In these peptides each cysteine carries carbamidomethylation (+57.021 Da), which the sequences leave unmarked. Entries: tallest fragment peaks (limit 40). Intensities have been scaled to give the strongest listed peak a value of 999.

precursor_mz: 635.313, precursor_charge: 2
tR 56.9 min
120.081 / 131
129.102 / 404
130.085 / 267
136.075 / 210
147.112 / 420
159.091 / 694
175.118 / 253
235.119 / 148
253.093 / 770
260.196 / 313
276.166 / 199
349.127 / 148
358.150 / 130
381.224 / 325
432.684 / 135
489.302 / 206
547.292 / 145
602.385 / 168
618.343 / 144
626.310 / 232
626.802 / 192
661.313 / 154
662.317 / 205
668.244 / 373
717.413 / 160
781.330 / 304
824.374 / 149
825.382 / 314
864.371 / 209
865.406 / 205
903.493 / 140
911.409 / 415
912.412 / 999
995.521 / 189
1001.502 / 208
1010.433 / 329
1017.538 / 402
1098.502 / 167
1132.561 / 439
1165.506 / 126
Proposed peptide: HDNWDLTQLK
Confidence: 99%
Alternative assignments: none close
PTMs: none
Chemical formula: C56H84N16O18
Monoisotopic mass: 1268.6149 Da
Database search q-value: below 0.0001
Stretches of unproven order: T7-Q8
What each peak is:
129.10  y1-H2O
130.09  y1-NH3
147.11  y1
159.09  imm. W
253.09  b2
260.20  y2
349.13  b3-H2O
432.68  b7-H2O²⁺
489.30  y4
602.39  y5
626.31  precursor-H2O²⁺
626.80  precursor-NH3²⁺
668.24  b5
717.41  y6
781.33  b6
903.49  y7
1010.43  b8
1017.54  y8
1132.56  y9
Probable co-eluting peptide: NGWSYDIEER, charge 2, m/z 634.78; its peaks: y1 175.12, b3 358.15, y5 661.31, y6 824.37, y7 911.41

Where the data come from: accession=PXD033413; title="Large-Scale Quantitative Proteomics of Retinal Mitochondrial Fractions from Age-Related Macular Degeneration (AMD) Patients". organism=Homo sapiens. Experimental condition: material: retinal pigment epithelium, organelle-enriched fraction; clinical group: no AMD (Minnesota Grading System stage 1). Proteolysis: trypsin. Spectra from Orbitrap Fusion Lumos.